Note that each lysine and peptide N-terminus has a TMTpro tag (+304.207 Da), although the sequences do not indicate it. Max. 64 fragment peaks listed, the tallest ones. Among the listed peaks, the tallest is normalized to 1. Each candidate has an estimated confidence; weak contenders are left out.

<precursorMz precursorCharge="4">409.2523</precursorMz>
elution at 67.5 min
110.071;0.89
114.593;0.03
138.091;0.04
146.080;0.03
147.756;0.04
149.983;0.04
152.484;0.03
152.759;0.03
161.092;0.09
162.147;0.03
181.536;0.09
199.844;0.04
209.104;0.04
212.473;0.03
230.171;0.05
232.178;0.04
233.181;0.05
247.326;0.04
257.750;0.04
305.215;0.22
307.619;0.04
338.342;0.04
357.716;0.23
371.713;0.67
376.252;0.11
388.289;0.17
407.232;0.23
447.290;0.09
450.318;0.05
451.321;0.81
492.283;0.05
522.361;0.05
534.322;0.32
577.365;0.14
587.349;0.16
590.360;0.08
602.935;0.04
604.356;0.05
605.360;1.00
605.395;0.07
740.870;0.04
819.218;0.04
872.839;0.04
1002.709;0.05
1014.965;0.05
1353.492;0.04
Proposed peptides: {"AASAHAIGTVK": "firm"}
Calculated mass: 1632.9808 Da; Precursor mass error: -0.5 ppm; Bonds covered: 8 of 10; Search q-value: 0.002; Taxon: Mus musculus
Identified fragments:
- Imm-H, 110.07
- internal AH, 209.10
- whole tag, 305.22
- b5 2+, 371.71
- b1, 376.25
- b6 2+, 407.23
- b2, 447.29
- y1, 451.32
- b8 2+, 492.28
- b3, 534.32
- a4, 577.37
- b4-H2O, 587.35
- b4, 605.36

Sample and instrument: The sample is from Mus musculus. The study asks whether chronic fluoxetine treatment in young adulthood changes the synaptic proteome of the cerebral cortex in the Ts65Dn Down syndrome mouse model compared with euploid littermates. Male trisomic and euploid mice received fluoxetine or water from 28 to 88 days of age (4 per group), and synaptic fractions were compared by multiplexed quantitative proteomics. Recorded for this sample: strain: Ts65Dn x B6C3F1 offspring; material: cerebral cortex synaptic fraction; extract: Triton-insoluble synaptic fraction. The proteins underwent trypsin digestion. The mass spectrometer used for acquisition was Orbitrap Fusion.